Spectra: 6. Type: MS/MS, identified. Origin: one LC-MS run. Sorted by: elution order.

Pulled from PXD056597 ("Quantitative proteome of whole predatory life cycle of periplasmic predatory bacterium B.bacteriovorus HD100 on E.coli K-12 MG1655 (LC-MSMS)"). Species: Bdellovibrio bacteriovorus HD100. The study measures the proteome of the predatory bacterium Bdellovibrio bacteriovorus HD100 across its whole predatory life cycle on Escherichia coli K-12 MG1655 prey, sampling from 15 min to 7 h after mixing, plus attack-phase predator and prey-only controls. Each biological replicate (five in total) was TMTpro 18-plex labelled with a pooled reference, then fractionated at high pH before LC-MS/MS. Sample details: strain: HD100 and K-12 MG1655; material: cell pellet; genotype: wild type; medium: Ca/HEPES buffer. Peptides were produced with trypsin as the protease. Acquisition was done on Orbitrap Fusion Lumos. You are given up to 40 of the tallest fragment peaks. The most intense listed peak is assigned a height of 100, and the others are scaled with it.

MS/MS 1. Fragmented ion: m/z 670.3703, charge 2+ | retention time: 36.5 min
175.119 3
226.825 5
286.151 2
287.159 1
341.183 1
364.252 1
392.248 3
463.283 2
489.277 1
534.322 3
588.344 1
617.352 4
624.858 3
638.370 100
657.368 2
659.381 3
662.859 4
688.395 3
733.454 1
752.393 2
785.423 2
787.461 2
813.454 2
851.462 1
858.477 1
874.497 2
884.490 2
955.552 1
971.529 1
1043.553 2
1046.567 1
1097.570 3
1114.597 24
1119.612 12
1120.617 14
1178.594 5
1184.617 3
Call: [TMTpro]-SAAM[Oxidation]AVSVQR, fairly confident
Cleavages seen: 7 of 9
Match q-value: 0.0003
Protein's organism: Bdellovibrio bacteriovorus
Assigned peaks: y_1 +R at 175.12, y_4 +SVQ at 489.28, y_5 +V at 588.34, y_6 +A at 659.38, b_1 +[TMTpro]-S at 392.25, b_2 +A at 463.28, b_3 +A at 534.32, b_5 +M[Oxidation]A at 752.39, b_6 +V at 851.46, y_2-NH3 at 286.15, y_8-CH4SO at 813.45, y_9-CH4SO at 884.49, b_5-CH4SO at 688.40, b_6-CH4SO at 787.46, b_7-CH4SO at 874.50, a_1 at 364.25, precursor-CH4SO^2 at 638.37

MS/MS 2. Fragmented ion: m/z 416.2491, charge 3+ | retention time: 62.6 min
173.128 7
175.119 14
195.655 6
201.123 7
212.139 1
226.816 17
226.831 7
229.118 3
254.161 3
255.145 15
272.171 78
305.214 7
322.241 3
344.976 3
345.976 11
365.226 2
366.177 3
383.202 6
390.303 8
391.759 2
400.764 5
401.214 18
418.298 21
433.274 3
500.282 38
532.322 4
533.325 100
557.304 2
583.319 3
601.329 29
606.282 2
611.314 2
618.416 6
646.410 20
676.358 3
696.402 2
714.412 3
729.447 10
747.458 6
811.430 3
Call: [TMTpro]-IDLTVEPR, confident
Cleavages seen: 7 of 7
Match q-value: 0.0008
Protein's organism: Bdellovibrio bacteriovorus
Assigned peaks: y_1 +R at 175.12, y_2 +P at 272.17, y_3 +E at 401.21, y_4 +V at 500.28, y_5 +T at 601.33, y_6 +L at 714.41, b_1 +[TMTpro]-I at 418.30, b_2 +D at 533.33, b_3 +L at 646.41, b_4 +T at 747.46, y_2-H2O at 254.16, y_2-NH3 at 255.15, y_3-H2O at 383.20, y_5-H2O at 583.32, y_6-H2O at 696.40, y_7-H2O at 811.43, b_4-H2O at 729.45, a_1 at 390.30, a_3 at 618.42, internal-TV-CO at 173.13, internal-TV at 201.12, internal-DL at 229.12, cleaved tag at 305.21

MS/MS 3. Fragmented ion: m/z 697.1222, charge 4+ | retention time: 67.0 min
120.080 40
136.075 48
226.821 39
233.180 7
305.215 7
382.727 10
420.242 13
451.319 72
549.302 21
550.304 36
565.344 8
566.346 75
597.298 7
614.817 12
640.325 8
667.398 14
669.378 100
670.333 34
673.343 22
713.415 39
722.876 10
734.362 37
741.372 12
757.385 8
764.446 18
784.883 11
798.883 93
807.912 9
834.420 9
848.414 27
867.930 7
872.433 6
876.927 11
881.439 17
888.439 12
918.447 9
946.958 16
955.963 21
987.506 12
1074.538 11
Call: [TMTpro]-GALNQYHQEVSTEIFPSEK[TMTpro], fairly confident
Cleavages seen: 6 of 18
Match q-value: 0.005
Protein's organism: Bdellovibrio bacteriovorus
Assigned peaks: y_1 +K[TMTpro] at 451.32, y_3 +SE at 667.40, y_4 +P at 764.45, y_4^2 at 382.73, b_9^2 at 673.34, b_10^2 +V at 722.88, b_13^2 +STE at 881.44, b_11-H2O^2 at 757.39, b_12-H2O^2 at 807.91, b_13-H2O^2 at 872.43, immonium F at 120.08, immonium Y at 136.08, cleaved tag at 305.22
Looks chimeric with: [TMTpro]-DGYTFVSHQQEVGTGYFDK[TMTpro]/4 at m/z 697.35, with y_2 at 566.35, b_3 at 640.33, y_3 at 713.42, b_4 at 741.37, b_5 at 888.44, b_6 at 987.51, b_7 at 1074.54

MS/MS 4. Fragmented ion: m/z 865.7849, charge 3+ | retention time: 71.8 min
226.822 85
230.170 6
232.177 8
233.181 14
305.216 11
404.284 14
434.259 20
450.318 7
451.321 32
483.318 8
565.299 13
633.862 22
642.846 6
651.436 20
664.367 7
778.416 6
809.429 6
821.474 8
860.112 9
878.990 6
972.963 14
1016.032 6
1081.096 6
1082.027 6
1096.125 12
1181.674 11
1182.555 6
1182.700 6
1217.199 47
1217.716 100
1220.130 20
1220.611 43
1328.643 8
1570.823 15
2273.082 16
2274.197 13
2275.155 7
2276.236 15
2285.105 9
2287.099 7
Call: [TMTpro]-EMVNFTFEQNREDSLK[TMTpro], fairly confident
Cleavages seen: 6 of 15
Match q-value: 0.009
Protein's organism: Bdellovibrio bacteriovorus
Assigned peaks: y_1 +K[TMTpro] at 451.32, y_3 +SL at 651.44, y_14^2 at 1016.03, b_1 +[TMTpro]-E at 434.26, b_2 +M at 565.30, b_3 +V at 664.37, b_4 +N at 778.42, b_13^2 at 972.96, precursor-NH3^3 at 860.11, cleaved tag at 305.22

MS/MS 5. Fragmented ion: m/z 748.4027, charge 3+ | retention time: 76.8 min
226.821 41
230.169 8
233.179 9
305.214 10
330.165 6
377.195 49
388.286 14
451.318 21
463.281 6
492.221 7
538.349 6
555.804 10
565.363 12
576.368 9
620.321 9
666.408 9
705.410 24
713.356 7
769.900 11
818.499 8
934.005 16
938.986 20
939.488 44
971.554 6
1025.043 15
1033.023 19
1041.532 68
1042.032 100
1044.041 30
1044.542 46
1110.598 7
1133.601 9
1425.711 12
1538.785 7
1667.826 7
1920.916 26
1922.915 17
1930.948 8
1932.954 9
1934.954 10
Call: [TMTpro]-GTLELGEEWK[TMTpro]DAMR, confident
Cleavages seen: 8 of 13
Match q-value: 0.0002
Protein's organism: Bdellovibrio bacteriovorus
Assigned peaks: y_3 +AMR at 377.20, y_4 +D at 492.22, y_6 +WK[TMTpro] at 1110.60, y_6^2 at 555.80, y_7^2 +E at 620.32, y_9 +GE at 1425.71, y_9^2 at 713.36, y_10 +L at 1538.79, y_10^2 at 769.90, y_11 +E at 1667.83, b_2 +[TMTpro]-GT at 463.28, b_3 +L at 576.37, b_4 +E at 705.41, b_5 +L at 818.50, b_8 +GEE at 1133.60, b_11^2 +WK[TMTpro]D at 934.01, cleaved tag at 305.21

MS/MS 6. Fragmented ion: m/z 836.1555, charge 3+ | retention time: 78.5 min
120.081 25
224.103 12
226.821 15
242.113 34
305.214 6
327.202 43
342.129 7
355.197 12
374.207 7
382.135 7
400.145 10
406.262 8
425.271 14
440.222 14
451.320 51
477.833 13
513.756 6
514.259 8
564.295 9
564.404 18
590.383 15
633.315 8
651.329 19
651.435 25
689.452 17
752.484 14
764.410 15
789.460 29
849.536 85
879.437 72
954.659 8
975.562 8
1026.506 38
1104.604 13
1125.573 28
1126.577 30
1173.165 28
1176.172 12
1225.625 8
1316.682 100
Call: [TMTpro]-TLAVYEDEVLDAK[TMTpro]K[TMTpro], fairly confident
Cleavages seen: 6 of 13
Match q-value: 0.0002
Protein's organism: Bdellovibrio bacteriovorus
Assigned peaks: y_1 +K[TMTpro] at 451.32, y_3 +AK[TMTpro] at 954.66, y_3^2 at 477.83, b_1 +[TMTpro]-T at 406.26, b_3 +LA at 590.38, b_4 +V at 689.45, b_8 at 1225.63, cleaved tag at 305.21
Looks chimeric with: [TMTpro]-DGSSIDFVQSDSLPTSLK[TMTpro]/3 at m/z 835.45, with b_3 at 564.30, y_2 at 564.40, b_4 at 651.33, y_3 at 651.44, y_4 at 752.48, b_5 at 764.41, y_5 at 849.54, b_6 at 879.44, b_7 at 1026.51, b_8 at 1125.57